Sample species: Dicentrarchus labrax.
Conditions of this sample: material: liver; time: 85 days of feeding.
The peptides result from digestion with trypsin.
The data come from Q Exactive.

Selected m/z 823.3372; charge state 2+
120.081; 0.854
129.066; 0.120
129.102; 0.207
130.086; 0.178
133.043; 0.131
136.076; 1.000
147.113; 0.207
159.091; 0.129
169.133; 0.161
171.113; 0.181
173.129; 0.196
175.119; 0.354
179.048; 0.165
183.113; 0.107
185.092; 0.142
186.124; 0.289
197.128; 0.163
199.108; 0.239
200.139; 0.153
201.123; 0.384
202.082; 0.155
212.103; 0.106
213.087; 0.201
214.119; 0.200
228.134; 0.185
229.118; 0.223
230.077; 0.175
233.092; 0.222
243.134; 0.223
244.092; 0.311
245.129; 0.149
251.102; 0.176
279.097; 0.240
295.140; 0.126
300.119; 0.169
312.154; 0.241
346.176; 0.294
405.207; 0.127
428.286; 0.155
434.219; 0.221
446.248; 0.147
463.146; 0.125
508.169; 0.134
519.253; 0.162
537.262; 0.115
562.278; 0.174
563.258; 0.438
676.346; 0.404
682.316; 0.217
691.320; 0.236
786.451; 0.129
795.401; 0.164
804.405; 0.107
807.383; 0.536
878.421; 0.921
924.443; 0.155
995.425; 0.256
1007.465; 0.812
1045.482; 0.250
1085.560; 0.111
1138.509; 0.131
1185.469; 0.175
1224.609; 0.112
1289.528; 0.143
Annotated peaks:
- y1, 175.119
- y3, 434.219
- y4, 563.258
- y5, 676.346
- y6, 807.383
- y7, 878.421
- y8, 1007.465
- y9, 1138.509
- b2, 279.097
- b4, 508.169
- a2, 251.102
- imm. C(cam), 133.043
- imm. Y, 136.076
ID: YDDNMEAMLEC[Carbamidomethyl]VR (confidence 99%)
PTMs: carbamidomethylation on C11
Theoretical neutral mass: 1644.6582 Da
Error: +1.0 ppm
Intensity explained: 36%
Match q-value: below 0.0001